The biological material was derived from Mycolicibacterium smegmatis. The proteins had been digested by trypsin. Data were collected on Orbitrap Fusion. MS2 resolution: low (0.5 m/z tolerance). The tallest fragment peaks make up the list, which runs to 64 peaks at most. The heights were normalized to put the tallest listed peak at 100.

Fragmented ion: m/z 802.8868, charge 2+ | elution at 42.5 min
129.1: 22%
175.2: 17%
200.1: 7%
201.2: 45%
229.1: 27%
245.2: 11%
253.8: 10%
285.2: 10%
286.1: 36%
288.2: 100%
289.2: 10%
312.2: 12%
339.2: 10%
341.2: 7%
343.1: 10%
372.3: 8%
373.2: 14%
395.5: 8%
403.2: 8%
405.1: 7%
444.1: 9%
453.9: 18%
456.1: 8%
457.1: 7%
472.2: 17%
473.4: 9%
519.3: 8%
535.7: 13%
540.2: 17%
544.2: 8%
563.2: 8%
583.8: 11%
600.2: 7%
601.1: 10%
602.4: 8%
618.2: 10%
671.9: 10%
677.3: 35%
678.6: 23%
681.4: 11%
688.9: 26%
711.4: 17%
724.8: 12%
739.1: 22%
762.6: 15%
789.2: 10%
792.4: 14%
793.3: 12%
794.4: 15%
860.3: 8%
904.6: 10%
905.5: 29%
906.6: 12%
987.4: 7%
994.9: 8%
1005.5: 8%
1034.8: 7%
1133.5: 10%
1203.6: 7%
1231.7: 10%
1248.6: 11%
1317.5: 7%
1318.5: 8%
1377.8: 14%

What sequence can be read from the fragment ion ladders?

Charge 2+ and m/z 802.8868 put the neutral mass of the precursor at 1603.759 Da.

The y series is read from the C-terminus and starts from water plus a proton (19.018):
y1 175.2: +156.2 = R
y2 288.2: +113.0 = L/I
y3 403.2: +115.0 = D
y4 540.2: +137.0 = H
y5 677.3: +137.1 = H
y6 792.4: +115.1 = D
y7 905.5: +113.1 = L/I
y9 1133.5: +228.0 = perhaps D + L/I, or E + V, or M + P, or N + N (order unknown)
y10 1248.6: +115.1 = D
End of the y ladder to MH+: 356.2 = residues left unassigned

Start at 1.007 (a proton) and follow the b series from the N-terminus:
b2 229.1: +228.1 = perhaps D + L/I, or E + V, or M + P, or N + N (order unknown)
b3 286.1: +57.0 = G
b? 472.2: +186.1 = perhaps W, or A + D, or E + G, or S + V (order unknown)
b? 601.1: +128.9 = E
b? 1317.5: +716.4 = residues left unassigned
Between the last b ion and the whole peptide (MH+ - H2O): 269.3 = perhaps L/I + R (order unknown)

Across the two ladders, b 286.1 to the complement of y 1248.6: 71.1 = A
Across the two ladders, b 601.1 to the complement of y 905.5: 99.2 = V

From these steps alone: (228.1 Da)GADEVLDHHDLR. Read L as L or I.

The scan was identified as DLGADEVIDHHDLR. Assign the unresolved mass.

DL weighs 228.111, for the gap of 228.1.
Its calculated mass is 1603.759 Da, and the precursor gives 1603.759.

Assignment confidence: very strong
What each peak is:
y2: 288.2
a2: 201.2
b3: 286.1
y5: 677.3
y7: 905.5
b2: 229.1
y12(2+): 688.9
b5: 472.2
y4: 540.2
y1: 175.2
y6: 792.4
y7 isotope: 906.6
y10: 1248.6
b4-H2O: 339.2
y9: 1133.5
b6: 601.1
a5 or y7-H2O(2+): 444.1
y3: 403.2
y8-NH3: 987.4
b12: 1317.5